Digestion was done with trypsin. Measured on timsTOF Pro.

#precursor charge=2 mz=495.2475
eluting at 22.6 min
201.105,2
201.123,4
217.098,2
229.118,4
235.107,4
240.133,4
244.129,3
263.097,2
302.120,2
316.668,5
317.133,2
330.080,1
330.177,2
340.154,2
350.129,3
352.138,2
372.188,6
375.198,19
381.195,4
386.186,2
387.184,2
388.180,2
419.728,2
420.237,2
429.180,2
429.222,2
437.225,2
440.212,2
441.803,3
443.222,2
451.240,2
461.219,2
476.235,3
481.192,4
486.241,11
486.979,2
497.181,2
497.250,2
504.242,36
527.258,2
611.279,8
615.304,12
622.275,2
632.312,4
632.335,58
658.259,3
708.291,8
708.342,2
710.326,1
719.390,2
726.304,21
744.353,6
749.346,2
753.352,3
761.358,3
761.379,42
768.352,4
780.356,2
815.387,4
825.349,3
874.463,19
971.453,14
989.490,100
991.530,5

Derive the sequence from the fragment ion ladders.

Precursor m/z 495.2475, charge 2+, neutral mass 988.480 Da.

y ladder (C-terminus first), start = water + proton (19.018):
y ion 375.198: +356.180 = unidentified residues
y ion 504.242: +129.044 = E
y ion 632.335: +128.093 = K
y ion 761.379: +129.044 = E
y ion 874.463: +113.084 = L/I
Last y -> MH+ (whole peptide): 115.02 = D

The b ions, taken from the N-terminus, build up from a proton (1.007):
b2 229.118: +228.111 = maybe D + L/I, or E + V, or M + P; order not shown
b ion 615.304: +386.186 = unidentified residues
b ion 815.387: +200.083 = maybe A + E; order not shown
Delta mass, final b ion to full peptide (MH+ minus water): 156.09 = R

Reading, N- to C-terminus: DLEKE<gap 200.083>R (unresolved stretches are given as masses). L stands for leucine or isoleucine, which have the same mass.

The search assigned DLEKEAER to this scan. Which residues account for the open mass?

200.083: AE, 200.080 by calculation
The whole peptide comes to 988.483 Da, against 988.480 measured.

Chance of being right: 99%
Peak assignments: 989.490 precursor, 632.335 y5, 761.379 y6, 504.242 y4, 874.463 y7, 375.198 y3, 615.304 b5, 486.241 precursor-H2O^2, 372.188 y6-H2O^2, 744.353 y6-NH3, 316.668 y5^2, 381.195 y6^2, 201.123 a2, 229.118 b2, 815.387 b7, 340.154 b3-H2O, 429.222 y7-NH3^2